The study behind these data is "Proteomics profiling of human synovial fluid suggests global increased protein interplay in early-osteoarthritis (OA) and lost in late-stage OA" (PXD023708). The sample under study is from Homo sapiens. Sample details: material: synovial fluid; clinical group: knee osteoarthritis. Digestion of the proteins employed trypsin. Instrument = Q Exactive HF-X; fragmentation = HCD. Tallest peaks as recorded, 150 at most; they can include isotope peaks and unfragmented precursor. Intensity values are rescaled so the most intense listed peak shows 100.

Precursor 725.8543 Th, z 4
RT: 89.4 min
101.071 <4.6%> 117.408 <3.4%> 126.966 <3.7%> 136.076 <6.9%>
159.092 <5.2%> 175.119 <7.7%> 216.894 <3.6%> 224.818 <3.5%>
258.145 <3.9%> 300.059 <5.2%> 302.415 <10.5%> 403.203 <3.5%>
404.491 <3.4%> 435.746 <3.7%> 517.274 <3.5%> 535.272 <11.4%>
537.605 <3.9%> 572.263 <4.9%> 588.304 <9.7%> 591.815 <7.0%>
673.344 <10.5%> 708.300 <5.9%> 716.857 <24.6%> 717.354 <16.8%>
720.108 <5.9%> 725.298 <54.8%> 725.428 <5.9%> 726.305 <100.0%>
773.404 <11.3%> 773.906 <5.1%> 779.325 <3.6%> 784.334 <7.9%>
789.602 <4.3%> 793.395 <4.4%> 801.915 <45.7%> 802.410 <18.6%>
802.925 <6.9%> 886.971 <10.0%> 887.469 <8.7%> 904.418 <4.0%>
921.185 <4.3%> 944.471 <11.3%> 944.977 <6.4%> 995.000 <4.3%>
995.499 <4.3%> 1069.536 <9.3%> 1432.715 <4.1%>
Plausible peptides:
1) NWRDPDQTDGLGLSYLSSH[Carbamidomethyl]IANVER, 0.70
What each peak is:
175.119 → y1 +R
517.274 → y4 +NVE
588.304 → y5 +A
1069.536 → y9
535.272 → y9²⁺
591.815 → y10²⁺ +L
673.344 → y11²⁺ +Y
1432.715 → y12 +S
716.857 → y12²⁺
773.404 → y13²⁺ +L
801.915 → y14²⁺ +G
886.971 → y16²⁺ +GL
944.471 → y17²⁺ +D
995.000 → y18²⁺ +T
572.263 → b4
784.334 → b6 +PD
793.395 → y14-NH3²⁺
258.145 → int(GLS)
101.071 → imm. Q
136.076 → imm. Y
159.092 → imm. W
717.354 → y12²⁺ iso1
773.906 → y13²⁺ iso1
802.410 → y14²⁺ iso1
887.469 → y16²⁺ iso1
944.977 → y17²⁺ iso1
995.499 → y18²⁺ iso1